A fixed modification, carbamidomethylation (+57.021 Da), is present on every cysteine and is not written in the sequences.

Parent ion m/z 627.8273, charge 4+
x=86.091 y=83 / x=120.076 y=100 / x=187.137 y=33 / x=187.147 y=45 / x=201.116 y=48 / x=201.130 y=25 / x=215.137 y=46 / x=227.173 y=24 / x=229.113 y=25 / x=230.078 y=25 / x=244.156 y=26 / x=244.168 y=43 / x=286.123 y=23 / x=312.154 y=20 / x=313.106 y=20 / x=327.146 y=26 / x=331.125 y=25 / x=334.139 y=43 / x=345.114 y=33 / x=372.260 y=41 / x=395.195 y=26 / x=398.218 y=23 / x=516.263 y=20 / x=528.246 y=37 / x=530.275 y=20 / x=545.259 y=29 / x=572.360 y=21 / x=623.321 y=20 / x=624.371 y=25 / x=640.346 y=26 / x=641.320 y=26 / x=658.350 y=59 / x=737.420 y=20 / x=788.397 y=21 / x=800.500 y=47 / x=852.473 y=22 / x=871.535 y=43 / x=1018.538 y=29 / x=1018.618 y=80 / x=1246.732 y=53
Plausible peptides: {"TLESNLFDDNIDIFADLTVKPK": 0.90}
Calculated mass: 2507.2795 Da
Backbone bonds with an ion: 10 of 21
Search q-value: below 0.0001
Peaks accounted for: a(2) (187.15), b(2) (215.14), y(2) (244.17), internal ESN (331.13), internal FAD (334.14), y(3) (372.26), b(5) (545.26), precursor-H2O++++ (623.32), b(6)-H2O (640.35), b(6)-NH3 (641.32), b(6) (658.35), y(13)++ (737.42), b(7)-NH3 (788.40), y(7) (800.50), y(8) (871.54), y(9) (1018.62), y(11) (1246.73)

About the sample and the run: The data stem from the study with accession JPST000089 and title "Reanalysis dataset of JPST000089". Origin (species): Homo sapiens. The sample: strain: TIG-120; material: dermal fibroblast cells. The digest was prepared with trypsin. The instrument in this experiment was TripleTOF 5600.